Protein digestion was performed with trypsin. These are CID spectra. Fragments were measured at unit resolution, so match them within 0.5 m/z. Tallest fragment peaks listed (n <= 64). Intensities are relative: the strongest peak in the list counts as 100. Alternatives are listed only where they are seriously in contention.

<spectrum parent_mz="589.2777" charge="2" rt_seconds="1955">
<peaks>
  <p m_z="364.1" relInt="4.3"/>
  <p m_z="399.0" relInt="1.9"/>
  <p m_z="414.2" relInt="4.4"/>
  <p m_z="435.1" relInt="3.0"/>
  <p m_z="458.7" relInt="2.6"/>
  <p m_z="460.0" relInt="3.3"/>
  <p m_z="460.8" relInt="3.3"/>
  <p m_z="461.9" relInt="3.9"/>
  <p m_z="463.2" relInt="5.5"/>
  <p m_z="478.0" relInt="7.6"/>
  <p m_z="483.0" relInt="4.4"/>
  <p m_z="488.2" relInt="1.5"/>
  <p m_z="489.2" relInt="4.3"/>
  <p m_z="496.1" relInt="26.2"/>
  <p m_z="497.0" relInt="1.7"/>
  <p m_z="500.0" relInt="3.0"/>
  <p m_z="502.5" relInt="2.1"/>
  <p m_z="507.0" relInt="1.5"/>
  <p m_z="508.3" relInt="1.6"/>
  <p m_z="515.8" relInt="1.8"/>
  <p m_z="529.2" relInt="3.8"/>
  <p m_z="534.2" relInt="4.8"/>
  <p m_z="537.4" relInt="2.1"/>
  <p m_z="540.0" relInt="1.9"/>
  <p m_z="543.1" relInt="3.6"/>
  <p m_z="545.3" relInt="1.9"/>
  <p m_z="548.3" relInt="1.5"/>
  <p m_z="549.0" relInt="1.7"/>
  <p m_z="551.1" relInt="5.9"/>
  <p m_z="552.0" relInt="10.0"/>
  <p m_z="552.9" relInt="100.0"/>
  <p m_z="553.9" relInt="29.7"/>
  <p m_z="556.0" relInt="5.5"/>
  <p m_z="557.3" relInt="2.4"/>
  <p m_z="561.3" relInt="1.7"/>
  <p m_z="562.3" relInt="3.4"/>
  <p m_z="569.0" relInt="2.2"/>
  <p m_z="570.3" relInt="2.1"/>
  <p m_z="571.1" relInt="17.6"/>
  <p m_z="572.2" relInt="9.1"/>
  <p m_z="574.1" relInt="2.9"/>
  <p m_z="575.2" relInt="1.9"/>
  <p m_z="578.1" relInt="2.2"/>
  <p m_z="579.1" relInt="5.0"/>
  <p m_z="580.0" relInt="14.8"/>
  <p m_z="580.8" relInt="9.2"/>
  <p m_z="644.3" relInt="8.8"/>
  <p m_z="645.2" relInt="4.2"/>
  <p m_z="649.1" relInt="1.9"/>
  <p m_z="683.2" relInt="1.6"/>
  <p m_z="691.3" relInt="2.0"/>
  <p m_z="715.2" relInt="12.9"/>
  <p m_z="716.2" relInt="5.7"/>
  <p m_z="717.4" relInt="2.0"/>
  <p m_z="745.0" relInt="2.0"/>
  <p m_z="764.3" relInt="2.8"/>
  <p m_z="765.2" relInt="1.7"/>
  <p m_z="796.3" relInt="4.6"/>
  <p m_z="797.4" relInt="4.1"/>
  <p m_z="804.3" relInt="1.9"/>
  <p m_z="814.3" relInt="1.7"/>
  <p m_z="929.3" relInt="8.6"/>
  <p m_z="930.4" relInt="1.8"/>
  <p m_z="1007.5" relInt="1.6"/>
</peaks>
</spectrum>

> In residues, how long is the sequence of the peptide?
11 residues.

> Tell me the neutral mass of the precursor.
1176.541 Da, found by subtracting 1.00728 from the m/z and multiplying the difference by 2.

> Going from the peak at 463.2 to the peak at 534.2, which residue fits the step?
Spacing 71.0 -> alanine (A), residue mass 71.0.

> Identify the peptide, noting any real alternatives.
#1 FTDVADDPAAR, 99%

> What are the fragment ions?
y4 = 414.2, y5 = 529.2, y6 = 644.3, y7 = 715.2, y9 = 929.3, b3 = 364.1, b4 = 463.2, b5 = 534.2, b7 = 764.3, y8-18 = 796.3, a4 = 435.1, p-18^2 = 580.0, y6 isotope = 645.2, y7 isotope = 716.2, b7 isotope = 765.2, y9 isotope = 930.4

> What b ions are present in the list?
b3, b4, b5 and b7.